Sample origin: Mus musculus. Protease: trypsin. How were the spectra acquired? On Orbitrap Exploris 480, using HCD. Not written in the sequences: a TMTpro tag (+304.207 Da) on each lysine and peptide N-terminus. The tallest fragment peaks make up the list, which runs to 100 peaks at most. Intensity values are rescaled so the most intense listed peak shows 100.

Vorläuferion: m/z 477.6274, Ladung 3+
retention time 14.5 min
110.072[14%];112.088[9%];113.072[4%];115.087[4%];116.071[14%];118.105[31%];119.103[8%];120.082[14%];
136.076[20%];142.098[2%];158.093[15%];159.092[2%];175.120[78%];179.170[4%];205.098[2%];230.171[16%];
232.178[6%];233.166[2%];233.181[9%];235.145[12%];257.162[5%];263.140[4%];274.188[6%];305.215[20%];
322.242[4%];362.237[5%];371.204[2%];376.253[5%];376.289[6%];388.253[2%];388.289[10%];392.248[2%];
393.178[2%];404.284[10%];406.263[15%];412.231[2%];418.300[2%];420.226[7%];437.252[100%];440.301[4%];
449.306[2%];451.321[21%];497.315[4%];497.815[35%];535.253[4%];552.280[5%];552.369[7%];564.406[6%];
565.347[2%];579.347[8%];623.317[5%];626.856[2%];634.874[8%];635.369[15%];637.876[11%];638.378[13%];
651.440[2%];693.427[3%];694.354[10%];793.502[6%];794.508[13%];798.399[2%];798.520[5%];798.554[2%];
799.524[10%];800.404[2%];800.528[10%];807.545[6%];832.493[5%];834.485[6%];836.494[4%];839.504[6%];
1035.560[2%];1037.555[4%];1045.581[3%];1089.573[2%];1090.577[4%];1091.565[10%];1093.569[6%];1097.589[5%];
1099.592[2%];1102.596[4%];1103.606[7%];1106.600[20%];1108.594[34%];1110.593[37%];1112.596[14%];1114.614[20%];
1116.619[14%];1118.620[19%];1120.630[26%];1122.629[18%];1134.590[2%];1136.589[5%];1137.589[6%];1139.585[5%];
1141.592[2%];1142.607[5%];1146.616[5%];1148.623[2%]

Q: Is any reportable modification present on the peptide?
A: Negative.

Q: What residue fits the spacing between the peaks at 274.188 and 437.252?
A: Gap of 163.064 observed, consistent with residue mass 163.063 for tyrosine (Y).

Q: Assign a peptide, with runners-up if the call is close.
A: KAADYVR - 99%

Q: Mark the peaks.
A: 437.25: y3, 175.12: y1, 497.82: b4 2+, 136.08: imm. Y, 305.22: intact tag, 158.09: y1-NH3, 694.35: y6, 112.09: imm. R-NH3, 579.35: b5 2+, 420.23: y3-NH3, 274.19: y2, 257.16: y2-NH3, 552.28: y4, 623.32: y5, 440.30: b3 2+, 535.25: y4-NH3

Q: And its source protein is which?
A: Mitochondrial pyruvate carrier 1 (Mpc1, P63030), residues 8 to 14.

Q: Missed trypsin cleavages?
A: It contains 1, located after K1.

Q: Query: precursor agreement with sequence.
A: The calculated m/z equals 477.6252; accordingly, the error equals +4.6 ppm.

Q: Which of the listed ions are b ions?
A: b3, b4 and b5.